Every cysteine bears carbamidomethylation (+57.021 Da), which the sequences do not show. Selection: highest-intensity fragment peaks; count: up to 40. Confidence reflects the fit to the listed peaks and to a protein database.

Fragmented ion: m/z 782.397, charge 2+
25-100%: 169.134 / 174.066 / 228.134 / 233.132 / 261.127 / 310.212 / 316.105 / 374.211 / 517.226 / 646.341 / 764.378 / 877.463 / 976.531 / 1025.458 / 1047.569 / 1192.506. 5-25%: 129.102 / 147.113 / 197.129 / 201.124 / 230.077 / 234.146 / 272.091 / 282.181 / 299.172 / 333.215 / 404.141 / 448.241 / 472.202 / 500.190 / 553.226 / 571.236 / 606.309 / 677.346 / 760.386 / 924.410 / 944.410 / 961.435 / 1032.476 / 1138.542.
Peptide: SSDNLAVISASADSVK - secure
Calculated mass: 1562.7788 Da
Intensity explained: 37%
Cleavages seen: 10 of 15
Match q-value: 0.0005
Observed mass: 1562.779 Da
Assigned peaks: {"129.102": "y1-H2O", "147.113": "y1", "272.091": "b3-H2O", "299.172": "internal-NLA", "333.215": "y3", "404.141": "b4", "448.241": "y4", "517.226": "b5", "571.236": "b6-NH3", "606.309": "y6", "677.346": "y7", "764.378": "y8", "877.463": "y9", "976.531": "y10", "1047.569": "y11"}

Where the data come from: Species in the dataset: Spodoptera frugiperda and Trichoplusia ni. Sample details: strain: Sf21; material: cells; extract: tryptic peptides, high pH reversed-phase prefractionated; method: MaxQuant Andromeda peak list, HCD FTMS. The proteins were cleaved with trypsin. The software merged each recognised isotope cluster into one peak at charge 1.